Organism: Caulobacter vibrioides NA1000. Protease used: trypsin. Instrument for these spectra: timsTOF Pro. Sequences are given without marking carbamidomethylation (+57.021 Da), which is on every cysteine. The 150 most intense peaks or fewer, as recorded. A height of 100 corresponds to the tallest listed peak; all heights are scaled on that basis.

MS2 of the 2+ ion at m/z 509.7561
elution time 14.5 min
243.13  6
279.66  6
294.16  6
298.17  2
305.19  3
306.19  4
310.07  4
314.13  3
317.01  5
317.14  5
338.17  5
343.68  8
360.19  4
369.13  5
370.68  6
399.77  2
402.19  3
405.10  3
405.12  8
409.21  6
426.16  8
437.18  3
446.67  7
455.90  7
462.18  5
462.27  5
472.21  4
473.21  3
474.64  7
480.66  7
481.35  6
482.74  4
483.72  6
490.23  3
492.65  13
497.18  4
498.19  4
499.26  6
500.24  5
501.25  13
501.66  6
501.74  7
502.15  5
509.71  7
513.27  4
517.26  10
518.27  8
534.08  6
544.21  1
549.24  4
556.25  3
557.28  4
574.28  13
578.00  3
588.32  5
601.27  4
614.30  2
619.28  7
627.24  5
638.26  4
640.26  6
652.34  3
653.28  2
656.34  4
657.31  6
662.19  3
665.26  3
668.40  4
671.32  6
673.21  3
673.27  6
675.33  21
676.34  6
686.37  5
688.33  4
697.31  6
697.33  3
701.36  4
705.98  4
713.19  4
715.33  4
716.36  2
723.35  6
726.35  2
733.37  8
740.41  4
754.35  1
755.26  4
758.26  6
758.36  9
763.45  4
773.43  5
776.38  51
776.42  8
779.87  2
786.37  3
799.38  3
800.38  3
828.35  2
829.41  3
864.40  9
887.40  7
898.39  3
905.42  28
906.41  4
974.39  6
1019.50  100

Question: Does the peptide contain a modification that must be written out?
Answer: No, none to report.

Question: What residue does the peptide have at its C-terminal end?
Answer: K, lysine.

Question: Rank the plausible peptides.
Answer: IETTGPDTGK
Posterior probability: 0.99

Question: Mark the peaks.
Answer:
mz,ion
776.38,y8+
905.42,y9+
675.33,y7+
501.25,parent-NH3++
574.28,y6+
517.26,y5+
758.36,y8-H2O+
887.40,y9-H2O+
243.13,b2+
657.31,y7-H2O+
499.26,y5-H2O+
500.24,y5-NH3+
338.17,y7++